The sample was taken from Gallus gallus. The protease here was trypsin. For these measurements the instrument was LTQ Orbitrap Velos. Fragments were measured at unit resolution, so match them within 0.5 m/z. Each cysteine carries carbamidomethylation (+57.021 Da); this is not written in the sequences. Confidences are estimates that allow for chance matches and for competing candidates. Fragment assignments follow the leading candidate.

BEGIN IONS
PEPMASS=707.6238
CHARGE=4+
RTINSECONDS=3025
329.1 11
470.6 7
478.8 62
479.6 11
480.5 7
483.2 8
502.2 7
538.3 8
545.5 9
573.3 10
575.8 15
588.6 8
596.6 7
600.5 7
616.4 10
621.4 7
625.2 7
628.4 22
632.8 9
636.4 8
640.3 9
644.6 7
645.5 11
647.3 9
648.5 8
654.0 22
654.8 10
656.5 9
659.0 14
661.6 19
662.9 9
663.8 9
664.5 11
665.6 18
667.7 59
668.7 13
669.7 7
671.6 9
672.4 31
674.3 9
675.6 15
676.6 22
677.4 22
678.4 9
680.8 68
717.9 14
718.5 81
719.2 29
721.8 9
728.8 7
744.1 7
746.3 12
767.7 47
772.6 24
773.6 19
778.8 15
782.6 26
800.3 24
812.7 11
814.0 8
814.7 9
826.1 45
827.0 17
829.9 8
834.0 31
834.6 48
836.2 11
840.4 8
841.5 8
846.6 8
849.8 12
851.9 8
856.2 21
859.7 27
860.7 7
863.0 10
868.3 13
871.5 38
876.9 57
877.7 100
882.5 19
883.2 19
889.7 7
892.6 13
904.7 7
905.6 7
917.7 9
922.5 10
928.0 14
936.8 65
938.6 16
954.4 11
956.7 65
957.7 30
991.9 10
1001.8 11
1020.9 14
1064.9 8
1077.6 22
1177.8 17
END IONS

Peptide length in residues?
It contains 28 residues.

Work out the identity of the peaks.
{"y4": 470.6, "y6 +GT": 628.4, "y8 +GS": 772.6, "y9 +S": 859.7, "y10 +P": 956.7, "y16++": 782.6, "y17++ +S": 826.1, "y20++ +AFI": 991.9, "y21+++ +G": 680.8, "y25+++": 834.0, "y26+++ +E": 876.9, "b6": 676.6, "b8 +LG": 846.6, "b9 +A": 917.7, "b11 +FI": 1177.8, "b17++": 868.3, "b18++ +H": 936.8, "a9": 889.7, "y15++ or y22+++": 718.5, "y9 13C": 860.7, "y10 13C": 957.7}

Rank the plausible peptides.
AKETVM(ox)LGAFISKPSASHPSGSGTVVPR (confidence 99%)

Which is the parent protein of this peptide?
Long intergenic non-protein coding RNA 954 (LINC00954, A0A8V0XAA5), residues 701 to 728.

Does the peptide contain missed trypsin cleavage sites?
The number of missed sites is 1: after K2.

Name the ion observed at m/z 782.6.
The peak at m/z 782.6 belongs to y16++, i.e. the last 16 residues (KPSASHPSGSGTVVPR), charge 2+.